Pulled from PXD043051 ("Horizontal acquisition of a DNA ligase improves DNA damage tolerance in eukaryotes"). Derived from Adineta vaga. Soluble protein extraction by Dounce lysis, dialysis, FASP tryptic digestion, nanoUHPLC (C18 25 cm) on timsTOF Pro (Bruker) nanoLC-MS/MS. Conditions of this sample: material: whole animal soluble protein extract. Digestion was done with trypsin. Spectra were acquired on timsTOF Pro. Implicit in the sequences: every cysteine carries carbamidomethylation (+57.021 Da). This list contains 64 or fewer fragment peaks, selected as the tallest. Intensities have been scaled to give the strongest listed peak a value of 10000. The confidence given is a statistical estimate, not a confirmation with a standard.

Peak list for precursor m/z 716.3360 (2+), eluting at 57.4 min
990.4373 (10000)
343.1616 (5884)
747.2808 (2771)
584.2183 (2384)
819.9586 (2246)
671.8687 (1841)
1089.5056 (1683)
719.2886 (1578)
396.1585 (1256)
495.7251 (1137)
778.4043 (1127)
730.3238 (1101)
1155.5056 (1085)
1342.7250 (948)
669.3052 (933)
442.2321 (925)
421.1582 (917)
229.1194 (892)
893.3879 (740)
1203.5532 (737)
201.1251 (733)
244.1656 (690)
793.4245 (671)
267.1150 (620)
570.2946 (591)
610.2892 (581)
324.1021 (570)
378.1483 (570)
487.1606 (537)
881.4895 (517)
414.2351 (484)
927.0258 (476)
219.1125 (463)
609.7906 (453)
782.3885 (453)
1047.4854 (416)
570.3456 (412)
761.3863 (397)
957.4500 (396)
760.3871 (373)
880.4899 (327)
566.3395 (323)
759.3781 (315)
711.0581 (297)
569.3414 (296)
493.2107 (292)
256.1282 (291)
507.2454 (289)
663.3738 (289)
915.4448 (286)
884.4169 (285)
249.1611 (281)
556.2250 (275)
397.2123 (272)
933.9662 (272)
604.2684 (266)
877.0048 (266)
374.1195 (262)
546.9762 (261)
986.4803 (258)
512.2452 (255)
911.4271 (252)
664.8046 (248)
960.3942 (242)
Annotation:
990.4373 → y7
343.1616 → b3
747.2808 → int(PYCYY)
584.2183 → int(PYCY)
1089.5056 → y8
495.7251 → y7 2+
730.3238 → y5
442.2321 → b4
421.1582 → int(PYC)
229.1194 → b2
893.3879 → y6
1203.5532 → y9
201.1251 → a2
244.1656 → y2
570.2946 → y4
324.1021 → int(YC)
414.2351 → a4
ID: DINVPYCYYPK
Est. probability: 99%
PTMs: only the fixed ones | Formula: C67H94N14O19S | Share of listed intensity explained: 56% | Bonds covered: 7 of 10 | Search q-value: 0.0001 | Precursor neutral mass: 1430.657 Da | Order not shown by the fragments: D1-I2, P10-K11